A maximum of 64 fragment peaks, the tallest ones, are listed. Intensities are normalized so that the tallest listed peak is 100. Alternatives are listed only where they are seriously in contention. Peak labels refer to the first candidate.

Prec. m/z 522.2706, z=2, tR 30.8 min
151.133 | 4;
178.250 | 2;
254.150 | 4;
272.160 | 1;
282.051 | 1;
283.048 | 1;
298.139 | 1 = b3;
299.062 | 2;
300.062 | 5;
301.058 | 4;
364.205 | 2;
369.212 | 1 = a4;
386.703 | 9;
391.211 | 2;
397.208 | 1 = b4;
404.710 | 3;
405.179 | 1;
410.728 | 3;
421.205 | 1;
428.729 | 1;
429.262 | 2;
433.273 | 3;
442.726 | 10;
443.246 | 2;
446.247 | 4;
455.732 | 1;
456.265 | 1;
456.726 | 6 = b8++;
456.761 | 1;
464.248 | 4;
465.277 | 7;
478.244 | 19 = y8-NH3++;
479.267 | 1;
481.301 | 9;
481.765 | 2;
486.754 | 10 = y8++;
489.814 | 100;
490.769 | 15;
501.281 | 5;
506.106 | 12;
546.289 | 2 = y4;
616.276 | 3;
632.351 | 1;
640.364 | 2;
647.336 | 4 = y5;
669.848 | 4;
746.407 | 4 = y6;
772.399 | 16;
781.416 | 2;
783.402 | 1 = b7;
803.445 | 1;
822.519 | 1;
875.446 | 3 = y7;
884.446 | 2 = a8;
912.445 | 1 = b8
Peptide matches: {"APEVTREEL": "near certain, 99%"}
Formula: C44H74N12O17 | Theoretical neutral mass: 1042.5295 Da | Precursor error: -2.7 ppm | Bonds covered: 7 of 8 | Observed mass: 1042.527 Da | Order not fixed by the main ion series: R6-E7

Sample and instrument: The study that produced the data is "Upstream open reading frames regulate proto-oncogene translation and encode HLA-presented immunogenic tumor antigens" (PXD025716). Source organism: Homo sapiens. The sample: material: CD34-enriched hematopoietic progenitor cells from mobilized blood; clinical group: benign (no hematological malignancy); extract: HLA class I peptides (W6/32 immunoaffinity); method: nano-LC-MS/MS, Orbitrap Fusion Lumos, CID, positive. The peptides were not produced by a protease digestion step. Method used for fragmentation: CID.